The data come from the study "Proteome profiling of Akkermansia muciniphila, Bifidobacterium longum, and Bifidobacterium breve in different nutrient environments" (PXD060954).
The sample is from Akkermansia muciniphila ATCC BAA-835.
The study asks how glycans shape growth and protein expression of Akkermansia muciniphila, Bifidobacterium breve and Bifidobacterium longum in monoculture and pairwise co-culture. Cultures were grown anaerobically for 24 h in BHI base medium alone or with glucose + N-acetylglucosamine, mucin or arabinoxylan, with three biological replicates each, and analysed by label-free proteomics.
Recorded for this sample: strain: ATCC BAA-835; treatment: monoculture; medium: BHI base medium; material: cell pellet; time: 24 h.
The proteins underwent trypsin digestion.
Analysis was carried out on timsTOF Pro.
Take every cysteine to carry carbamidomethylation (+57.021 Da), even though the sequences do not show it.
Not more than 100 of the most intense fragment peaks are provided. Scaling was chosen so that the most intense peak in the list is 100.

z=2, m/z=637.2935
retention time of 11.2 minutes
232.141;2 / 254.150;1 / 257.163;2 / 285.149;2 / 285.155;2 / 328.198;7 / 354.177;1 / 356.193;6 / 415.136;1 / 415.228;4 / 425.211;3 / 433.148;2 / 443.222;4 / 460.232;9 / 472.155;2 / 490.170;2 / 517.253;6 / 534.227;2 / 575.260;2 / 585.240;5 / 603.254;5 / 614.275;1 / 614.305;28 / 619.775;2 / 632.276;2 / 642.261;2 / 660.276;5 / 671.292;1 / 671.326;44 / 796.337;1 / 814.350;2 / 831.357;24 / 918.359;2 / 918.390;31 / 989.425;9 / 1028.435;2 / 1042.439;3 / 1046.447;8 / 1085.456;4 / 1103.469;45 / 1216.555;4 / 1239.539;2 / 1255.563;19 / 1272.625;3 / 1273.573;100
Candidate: GLGGASCGPGPMGR [0.99]
Modified residues: only the fixed ones
Chemical formula: C50H84N18O17S2
Calculated mass: 1272.5703 Da
Precursor error: +1.7 ppm
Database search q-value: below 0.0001
Protein: beta-galactosidase (Amuc_0824, B2UQC2)
Measured neutral mass: 1272.572 Da
Stretches of unproven order: P11-M12, G13-R14
Matched peaks: y2 at 232.14, y4 at 460.23, y5 at 517.25, y6 at 614.31, y7 at 671.33, y8 at 831.36, y9 at 918.39, y10 at 989.43, y11 at 1046.45, y12 at 1103.47, y13 at 1216.56, b4 at 285.16, b5 at 356.19, b6 at 443.22, b7 at 603.25, b8 at 660.28, b10 at 814.35, b12 at 1042.44, y11-H2O at 1028.44, y12-H2O at 1085.46, b6-H2O at 425.21, b7-H2O at 585.24, b8-H2O at 642.26, b10-H2O at 796.34, a5 at 328.20, a6 at 415.23, a7 at 575.26, a8 at 632.28, parent at 1273.57